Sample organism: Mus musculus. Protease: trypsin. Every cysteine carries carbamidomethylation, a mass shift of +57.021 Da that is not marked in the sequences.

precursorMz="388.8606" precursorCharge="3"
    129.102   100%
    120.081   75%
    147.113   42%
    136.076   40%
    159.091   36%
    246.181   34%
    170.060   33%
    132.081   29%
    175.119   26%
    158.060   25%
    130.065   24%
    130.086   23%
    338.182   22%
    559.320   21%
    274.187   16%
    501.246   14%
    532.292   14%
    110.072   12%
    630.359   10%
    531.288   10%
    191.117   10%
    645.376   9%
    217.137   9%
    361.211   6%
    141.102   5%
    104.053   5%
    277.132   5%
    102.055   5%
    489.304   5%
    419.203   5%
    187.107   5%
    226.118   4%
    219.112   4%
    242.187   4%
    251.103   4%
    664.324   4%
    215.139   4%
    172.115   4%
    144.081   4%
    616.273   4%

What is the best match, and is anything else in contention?
KIYSGDYYR
Confidence: confident
Other possibilities: none found

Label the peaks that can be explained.
136.076 Imm-Y; 175.119 y1; 242.187 b2; 338.182 y2; 501.246 y3; 531.288 b5-H2O; 616.273 y4; 664.324 b6

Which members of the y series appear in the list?
y1, y2, y3 and y4.

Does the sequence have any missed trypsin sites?
The chain stayed uncut after K1, which makes 1.